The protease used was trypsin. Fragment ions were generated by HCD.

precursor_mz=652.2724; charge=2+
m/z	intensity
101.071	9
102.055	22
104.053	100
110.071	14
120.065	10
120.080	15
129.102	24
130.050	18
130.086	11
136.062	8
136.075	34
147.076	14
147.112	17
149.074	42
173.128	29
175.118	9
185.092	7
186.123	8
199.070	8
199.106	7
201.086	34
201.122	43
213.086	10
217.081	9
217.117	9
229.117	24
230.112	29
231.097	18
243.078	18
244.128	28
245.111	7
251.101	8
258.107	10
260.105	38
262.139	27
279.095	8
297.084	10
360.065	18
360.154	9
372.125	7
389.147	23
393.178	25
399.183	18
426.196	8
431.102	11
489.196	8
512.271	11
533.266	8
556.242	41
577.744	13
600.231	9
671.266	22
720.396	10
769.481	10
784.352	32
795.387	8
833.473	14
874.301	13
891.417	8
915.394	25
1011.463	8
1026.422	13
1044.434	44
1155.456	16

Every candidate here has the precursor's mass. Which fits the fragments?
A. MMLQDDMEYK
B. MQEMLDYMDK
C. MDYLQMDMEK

B
Matches (b and y ions) = 1 for A, 10 for B and 1 for C.

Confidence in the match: 0.99
Assigned peaks: 101.071 immonium Q, 102.055 immonium E, 104.053 immonium M, 129.102 y(1)-H2O, 130.086 y(1)-NH3, 136.075 immonium Y, 147.112 y(1), 201.122 LD-CO internal, 229.117 LD internal, 230.112 QE-CO internal, 243.078 b(2)-NH3, 244.128 y(2)-H2O, 245.111 y(2)-NH3, 251.101 DY-CO internal, 258.107 QE internal, 260.105 b(2), 262.139 y(2), 279.095 DY internal, 372.125 b(3)-NH3, 389.147 b(3), 393.178 y(3), 489.196 EMLD internal, 556.242 y(4), 577.744 y(9)-H2O²⁺, 671.266 y(5), 784.352 y(6), 915.394 y(7), 1026.422 y(8)-H2O, 1044.434 y(8), 1155.456 y(9)-NH3